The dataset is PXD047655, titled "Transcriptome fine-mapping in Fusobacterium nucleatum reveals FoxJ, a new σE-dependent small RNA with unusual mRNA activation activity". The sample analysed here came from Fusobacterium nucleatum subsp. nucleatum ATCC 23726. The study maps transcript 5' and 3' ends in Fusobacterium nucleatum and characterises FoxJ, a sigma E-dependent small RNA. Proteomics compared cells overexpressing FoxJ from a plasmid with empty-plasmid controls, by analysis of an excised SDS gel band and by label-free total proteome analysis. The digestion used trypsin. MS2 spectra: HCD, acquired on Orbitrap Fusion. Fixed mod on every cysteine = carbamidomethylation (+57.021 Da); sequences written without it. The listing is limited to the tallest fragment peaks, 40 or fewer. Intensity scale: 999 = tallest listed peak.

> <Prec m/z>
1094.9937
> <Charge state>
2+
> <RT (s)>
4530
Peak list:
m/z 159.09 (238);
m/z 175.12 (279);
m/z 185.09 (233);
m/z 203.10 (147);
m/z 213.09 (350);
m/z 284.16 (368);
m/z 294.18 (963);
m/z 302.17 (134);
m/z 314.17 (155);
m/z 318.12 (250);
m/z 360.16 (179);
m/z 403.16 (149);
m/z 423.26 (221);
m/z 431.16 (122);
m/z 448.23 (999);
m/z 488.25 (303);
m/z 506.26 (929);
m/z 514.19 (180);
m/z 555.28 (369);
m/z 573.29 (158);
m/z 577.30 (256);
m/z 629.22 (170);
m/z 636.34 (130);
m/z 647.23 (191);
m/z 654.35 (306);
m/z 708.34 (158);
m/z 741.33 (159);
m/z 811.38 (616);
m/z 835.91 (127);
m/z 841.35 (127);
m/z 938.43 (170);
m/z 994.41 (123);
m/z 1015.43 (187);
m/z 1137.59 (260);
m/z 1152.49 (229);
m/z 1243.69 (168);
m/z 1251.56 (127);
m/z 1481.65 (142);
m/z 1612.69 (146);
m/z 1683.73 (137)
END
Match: TTVWMSHGDHVTEMAPDFK [high]
Modifications: none
Formula: C96H141N25O30S2
Intensity explained: 52%
Cleavages seen: 10 of 18
Source protein: GMP synthase [glutamine-hydrolyzing] (guaA, Q8RDR4)
Species: Fusobacterium nucleatum
Measured neutral mass: 2187.973 Da
Assignments:
  159.09 W immonium
  185.09 b2-H2O+
  203.10 b2+
  213.09 internal PD
  284.16 b3-H2O+
  294.18 y2+
  302.17 b3+
  360.16 internal PDF
  488.25 b4+
  506.26 y4+
  577.30 y5+
  708.34 y6+
  741.33 b13++
  938.43 y8+
  1015.43 b9+
  1152.49 b10+
  1251.56 b11+
  1481.65 b13+
  1612.69 b14+
  1683.73 b15+